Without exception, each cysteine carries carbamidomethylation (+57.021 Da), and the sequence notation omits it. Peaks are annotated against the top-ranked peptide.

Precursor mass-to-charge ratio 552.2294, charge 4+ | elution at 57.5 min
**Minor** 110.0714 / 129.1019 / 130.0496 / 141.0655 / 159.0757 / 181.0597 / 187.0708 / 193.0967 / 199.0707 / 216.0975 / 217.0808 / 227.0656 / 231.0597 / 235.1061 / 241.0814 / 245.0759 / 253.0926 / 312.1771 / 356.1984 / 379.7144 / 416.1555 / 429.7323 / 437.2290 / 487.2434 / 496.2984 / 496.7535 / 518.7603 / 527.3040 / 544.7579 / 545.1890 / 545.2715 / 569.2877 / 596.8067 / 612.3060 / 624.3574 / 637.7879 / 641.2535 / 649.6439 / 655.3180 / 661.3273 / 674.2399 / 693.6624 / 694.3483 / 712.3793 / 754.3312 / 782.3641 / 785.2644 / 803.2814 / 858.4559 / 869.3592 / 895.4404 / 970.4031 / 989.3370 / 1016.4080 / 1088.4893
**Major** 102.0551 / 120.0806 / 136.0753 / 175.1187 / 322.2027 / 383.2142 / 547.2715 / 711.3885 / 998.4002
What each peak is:
mz,ion
102.0551,imm E
110.0714,imm H
120.0806,imm F
136.0753,imm Y
159.0757,internal EG-CO
175.1187,y(1)
187.0708,internal EG
216.0975,internal SQ
217.0808,internal ED-CO
227.0656,internal ED-H2O
231.0597,internal DD
235.1061,internal FS
245.0759,internal ED
253.0926,internal DH
312.1771,y(2)
356.1984,y(6)++
383.2142,y(3)
416.1555,b(3)
429.7323,y(7)++
487.2434,y(8)++
496.2984,y(4)
544.7579,y(9)++
624.3574,y(5)
637.7879,y(11)++
674.2399,b(5)
711.3885,y(6)
785.2644,b(6)-H2O
803.2814,b(6)
858.4559,y(7)
989.3370,b(8)
Putative peptide: YDHEEEEGEDDFSQLAHR
Match probability: 99%
Calculated mass: 2204.8883 Da | Precursor error: +0.1 ppm | Matched intensity: 52% | Bonds covered: 14 of 17 | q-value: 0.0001 | Neutral mass: 2204.888 Da | Order not shown by the fragments: Y1-H3

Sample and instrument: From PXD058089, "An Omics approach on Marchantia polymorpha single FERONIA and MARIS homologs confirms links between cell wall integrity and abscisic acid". The sample was prepared from Marchantia polymorpha. Conditions of this sample: run type: fraction series; material: thallus with rhizoids; pooled conditions: Tak-1, Tak-2, Mpfer-1, Mpmri-1; extract: strong cation exchange fractionation; fraction: SCX fraction 7. The protease here was trypsin. The instrument in this experiment was Q Exactive Plus; ions were fragmented by HCD.